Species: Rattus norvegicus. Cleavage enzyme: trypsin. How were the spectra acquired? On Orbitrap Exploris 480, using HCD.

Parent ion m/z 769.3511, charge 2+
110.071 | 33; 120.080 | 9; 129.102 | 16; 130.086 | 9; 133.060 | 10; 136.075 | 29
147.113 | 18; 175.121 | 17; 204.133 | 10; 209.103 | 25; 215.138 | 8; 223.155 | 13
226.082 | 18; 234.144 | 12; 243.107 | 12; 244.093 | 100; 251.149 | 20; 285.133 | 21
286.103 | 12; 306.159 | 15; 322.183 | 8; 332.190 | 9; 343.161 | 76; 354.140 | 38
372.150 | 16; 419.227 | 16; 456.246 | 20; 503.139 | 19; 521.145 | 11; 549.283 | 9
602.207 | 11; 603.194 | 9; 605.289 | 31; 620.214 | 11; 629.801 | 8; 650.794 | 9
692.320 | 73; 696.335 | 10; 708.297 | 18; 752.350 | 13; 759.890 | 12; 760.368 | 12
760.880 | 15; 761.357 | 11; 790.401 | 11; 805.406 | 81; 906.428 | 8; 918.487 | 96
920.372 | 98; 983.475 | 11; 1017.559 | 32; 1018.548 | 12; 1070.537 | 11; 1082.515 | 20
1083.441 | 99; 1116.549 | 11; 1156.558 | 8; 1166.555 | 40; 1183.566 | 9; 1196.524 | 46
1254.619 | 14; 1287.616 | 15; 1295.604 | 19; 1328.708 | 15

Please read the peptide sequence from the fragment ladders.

Neutral precursor mass: 1536.688 Da, from m/z 769.3511 at charge 2+.

Series: y; read from: C-terminus; start: water plus a proton (19.018):
y1 147.113: +128.095 = K
y2 204.133: +57.020 = G
y(n) 332.190: +128.057 = tentatively Q, or A + G, order unknown
y(n) 419.227: +87.037 = S
y(n) 605.289: +186.062 = tentatively W, or A + D, or E + G, order unknown
y(n) 692.320: +87.031 = S
y(n) 805.406: +113.086 = L/I
y(n) 918.487: +113.081 = L/I
y(n) 1017.559: +99.072 = V
y(n) 1166.555: +148.996 = C(+45.99)
Last y ion to MH+: 371.14 = a gap, left open

Reading from the N-terminal end, the b series starts at a proton (1.007):
b2 244.093: +243.086 = tentatively D + Q, or E + N, or G + W, order unknown
b3 372.150: +128.057 = Q
b4 521.145: +148.995 = C(+45.99)
b5 620.214: +99.069 = V

Sequence with mass gaps: (243.086 Da)QC[Methylthio]VLLS(186.062 Da)S(128.057 Da)GK. Leu and Ile weigh the same, so both are written L.

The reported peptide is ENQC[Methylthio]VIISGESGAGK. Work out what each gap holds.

243.086 = EN (calculated 243.086)
186.062 = GE (calculated 186.064)
128.057 = GA (calculated 128.059)
Calculated mass 1536.691 Da; observed 1536.688 Da.

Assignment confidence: 0.99
Annotated peaks: 244.093 b2, 918.487 y10, 805.406 y9, 692.320 y8, 1166.555 y12, 354.140 b3-H2O, 1017.559 y11, 605.289 y7, 503.139 b4-H2O, 226.082 b2-H2O, 147.113 y1, 372.150 b3, 129.102 y1-H2O, 419.227 y5, 243.107 internal-NQ, 521.145 b4, 620.214 b5, 602.207 b5-H2O, 204.133 y2, 332.190 y4, 603.194 b5-NH3, 130.086 y1-NH3